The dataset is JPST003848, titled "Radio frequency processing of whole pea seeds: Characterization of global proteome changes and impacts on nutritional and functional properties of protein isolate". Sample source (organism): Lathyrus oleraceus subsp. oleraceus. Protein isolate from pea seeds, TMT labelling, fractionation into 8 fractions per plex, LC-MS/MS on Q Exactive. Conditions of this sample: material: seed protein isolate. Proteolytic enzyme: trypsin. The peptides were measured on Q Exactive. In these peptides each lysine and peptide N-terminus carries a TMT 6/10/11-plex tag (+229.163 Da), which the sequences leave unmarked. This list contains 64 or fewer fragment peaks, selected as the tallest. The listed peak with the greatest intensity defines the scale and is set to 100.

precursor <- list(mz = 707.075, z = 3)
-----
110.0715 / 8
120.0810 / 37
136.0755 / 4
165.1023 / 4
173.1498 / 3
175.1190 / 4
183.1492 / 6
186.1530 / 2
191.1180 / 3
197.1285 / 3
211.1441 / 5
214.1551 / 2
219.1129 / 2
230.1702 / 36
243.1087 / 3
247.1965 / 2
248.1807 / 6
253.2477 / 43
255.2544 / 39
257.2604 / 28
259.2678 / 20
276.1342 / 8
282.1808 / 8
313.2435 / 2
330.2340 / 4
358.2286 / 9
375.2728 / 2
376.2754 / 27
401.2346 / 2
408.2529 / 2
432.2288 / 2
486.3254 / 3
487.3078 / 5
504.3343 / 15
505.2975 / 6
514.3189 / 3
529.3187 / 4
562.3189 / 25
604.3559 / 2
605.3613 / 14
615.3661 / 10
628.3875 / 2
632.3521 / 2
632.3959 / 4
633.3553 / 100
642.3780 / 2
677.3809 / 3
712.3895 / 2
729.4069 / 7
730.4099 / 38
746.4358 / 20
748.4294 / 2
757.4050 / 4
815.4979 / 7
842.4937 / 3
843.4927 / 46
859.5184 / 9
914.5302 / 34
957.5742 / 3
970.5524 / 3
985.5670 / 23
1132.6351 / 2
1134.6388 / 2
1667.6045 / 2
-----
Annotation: immonium F 120.0810, PL-CO internal 183.1492, AF-CO internal 191.1180, PL internal 211.1441, AF internal 219.1129, whole tag 230.1702, NQ internal 243.1087, FQ internal 276.1342, APL internal 282.1808, a(1)+ 330.2340, b(1)+ 358.2286, y(1)+ 376.2754, y(2)-H2O+ 486.3254, y(2)-NH3+ 487.3078, y(2)+ 504.3343, b(2)+ 505.2975, b(3)+ 562.3189, a(4)+ 605.3613, y(3)-NH3+ 615.3661, y(3)+ 632.3959, b(4)+ 633.3553, y(4)-NH3+ 729.4069, b(5)+ 730.4099, y(4)+ 746.4358, a(6)+ 815.4979, y(5)-NH3+ 842.4937, b(6)+ 843.4927, y(5)+ 859.5184, b(7)+ 914.5302, a(8)+ 957.5742, y(6)-NH3+ 970.5524, b(8)+ 985.5670, b(9)+ 1132.6351, y(7)+ 1134.6388
Matches:
1. QFGAPLAAFQINQQK	very strong
Modified residues: only the fixed ones | Matched intensity: 72% | Backbone bonds with an ion: 14 of 14 | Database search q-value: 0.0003 | Observed mass: 2118.203 Da | Order not shown by the fragments: none